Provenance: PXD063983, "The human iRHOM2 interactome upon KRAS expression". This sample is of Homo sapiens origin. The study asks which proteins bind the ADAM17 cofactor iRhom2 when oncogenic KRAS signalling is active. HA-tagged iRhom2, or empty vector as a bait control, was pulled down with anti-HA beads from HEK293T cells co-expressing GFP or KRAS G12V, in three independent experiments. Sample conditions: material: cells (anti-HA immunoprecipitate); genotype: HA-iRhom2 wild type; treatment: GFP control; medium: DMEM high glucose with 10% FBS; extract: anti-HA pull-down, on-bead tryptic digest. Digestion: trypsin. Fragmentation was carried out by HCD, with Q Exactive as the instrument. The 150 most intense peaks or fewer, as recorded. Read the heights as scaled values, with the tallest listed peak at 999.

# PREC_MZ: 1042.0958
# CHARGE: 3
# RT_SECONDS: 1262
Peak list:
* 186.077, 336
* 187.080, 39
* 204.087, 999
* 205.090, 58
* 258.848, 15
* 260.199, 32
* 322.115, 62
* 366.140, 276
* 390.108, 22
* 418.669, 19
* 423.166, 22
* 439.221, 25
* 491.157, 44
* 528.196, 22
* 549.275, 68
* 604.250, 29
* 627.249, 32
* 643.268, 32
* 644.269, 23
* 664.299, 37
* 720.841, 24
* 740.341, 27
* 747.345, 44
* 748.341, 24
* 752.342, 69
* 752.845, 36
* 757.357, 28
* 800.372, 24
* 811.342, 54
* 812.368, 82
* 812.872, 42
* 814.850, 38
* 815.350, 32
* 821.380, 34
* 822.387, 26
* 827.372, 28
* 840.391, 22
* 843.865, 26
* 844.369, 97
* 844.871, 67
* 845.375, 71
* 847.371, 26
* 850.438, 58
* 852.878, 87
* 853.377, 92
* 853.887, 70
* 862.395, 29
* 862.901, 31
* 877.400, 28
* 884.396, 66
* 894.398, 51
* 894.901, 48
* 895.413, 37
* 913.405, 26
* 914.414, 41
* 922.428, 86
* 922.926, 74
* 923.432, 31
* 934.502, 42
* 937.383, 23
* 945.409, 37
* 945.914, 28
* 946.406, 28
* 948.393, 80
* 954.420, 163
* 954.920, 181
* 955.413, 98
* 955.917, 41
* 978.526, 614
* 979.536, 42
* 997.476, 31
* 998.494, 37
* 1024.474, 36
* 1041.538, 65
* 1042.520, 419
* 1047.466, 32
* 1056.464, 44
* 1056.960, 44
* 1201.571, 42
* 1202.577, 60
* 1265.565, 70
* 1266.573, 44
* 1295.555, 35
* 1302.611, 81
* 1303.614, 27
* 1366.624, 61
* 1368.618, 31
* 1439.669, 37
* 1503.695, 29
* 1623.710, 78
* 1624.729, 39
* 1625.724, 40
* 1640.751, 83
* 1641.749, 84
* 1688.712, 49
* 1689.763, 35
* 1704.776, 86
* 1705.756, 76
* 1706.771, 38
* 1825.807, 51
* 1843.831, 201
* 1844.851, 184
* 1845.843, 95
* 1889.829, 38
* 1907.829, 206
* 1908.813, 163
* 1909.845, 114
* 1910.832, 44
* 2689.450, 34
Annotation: 260.199 (y2); 549.275 (y4); 664.299 (y5); 811.342 (y6); 948.393 (y7); 1265.565 (y10); 1366.624 (y11); 1503.695 (y12); 752.342 (y12²⁺); 757.357 (b7); 884.396 (y7-CH4SO); 997.476 (y8-CH4SO); 1201.571 (y10-CH4SO); 322.115 (b3-NH3); 423.166 (b4-NH3); 627.249 (b6-NH3); 740.341 (b7-NH3); 877.400 (b8-NH3); 186.077 (ox HexNAc-H2O); 204.087 (ox HexNAc); 366.140 (ox HexHexNAc); 528.196 (ox Hex2HexNAc); 852.878 (Y0²⁺); 954.420 (Y1²⁺); 1704.776 (Y0); 1907.829 (Y1); 187.080 (ox HexNAc-H2O 13C); 205.090 (ox HexNAc 13C); 752.845 (y12²⁺ 13C); 853.377 (Y0²⁺ 13C); 954.920 (Y1²⁺ 13C); 1202.577 (y10-CH4SO 13C); 1266.573 (y10 13C)
Likeliest peptide: SNHTGFLHM(+15.99)DC(+57.02)EIK plus an N-glycan near 1420 Da; its composition is open (very likely)
Observed mass: 3123.266 Da